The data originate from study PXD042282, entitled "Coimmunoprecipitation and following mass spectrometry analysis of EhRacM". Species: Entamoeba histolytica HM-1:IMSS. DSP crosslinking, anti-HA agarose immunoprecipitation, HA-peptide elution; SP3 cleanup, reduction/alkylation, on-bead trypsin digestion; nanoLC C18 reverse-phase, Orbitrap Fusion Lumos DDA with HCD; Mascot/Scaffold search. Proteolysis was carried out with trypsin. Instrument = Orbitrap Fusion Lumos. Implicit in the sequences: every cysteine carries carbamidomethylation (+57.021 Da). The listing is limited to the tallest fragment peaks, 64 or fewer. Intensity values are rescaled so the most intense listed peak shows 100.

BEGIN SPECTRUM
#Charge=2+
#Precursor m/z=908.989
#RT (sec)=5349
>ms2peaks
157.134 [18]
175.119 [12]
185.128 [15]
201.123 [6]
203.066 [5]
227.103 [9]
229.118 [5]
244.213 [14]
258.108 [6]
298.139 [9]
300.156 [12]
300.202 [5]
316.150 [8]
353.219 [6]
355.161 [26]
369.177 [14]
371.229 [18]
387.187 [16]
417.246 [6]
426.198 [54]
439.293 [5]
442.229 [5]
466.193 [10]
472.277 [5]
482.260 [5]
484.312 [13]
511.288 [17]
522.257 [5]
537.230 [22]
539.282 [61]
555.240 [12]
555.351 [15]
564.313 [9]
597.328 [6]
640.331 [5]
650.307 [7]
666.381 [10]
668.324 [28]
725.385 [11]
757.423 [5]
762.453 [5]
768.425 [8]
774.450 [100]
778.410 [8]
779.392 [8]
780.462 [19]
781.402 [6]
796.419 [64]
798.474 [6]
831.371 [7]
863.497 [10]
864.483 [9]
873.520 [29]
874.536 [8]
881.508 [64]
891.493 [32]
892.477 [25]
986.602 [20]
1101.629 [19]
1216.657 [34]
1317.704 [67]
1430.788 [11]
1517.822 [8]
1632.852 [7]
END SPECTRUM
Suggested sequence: ALDSLTDDLVPIFLER
Est. probability: 99%
Alternatives: -
Molecular formula: C82H133N19O27 | Monoisotopic mass: 1815.9618 Da | Matched intensity: 39% | Backbone bonds with an ion: 12 of 15 | Protein: Uncharacterized protein (EHI_013020, C4LX73) | Precursor neutral mass: 1815.963 Da
Peak assignments: a2+ at 157.13; y1+ at 175.12; b2+ at 185.13; internal LDS-H2O at 298.14; b3+ at 300.16; internal LDS at 316.15; b4-H2O+ at 369.18; b4+ at 387.19; y3+ at 417.25; b5-H2O+ at 482.26; y4+ at 564.31; y6-NH3+ at 757.42; y6+ at 774.45; b8+ at 831.37; y7+ at 873.52; y8+ at 986.60; y9+ at 1101.63; y10+ at 1216.66; y11+ at 1317.70; y12+ at 1430.79; y13+ at 1517.82; y14+ at 1632.85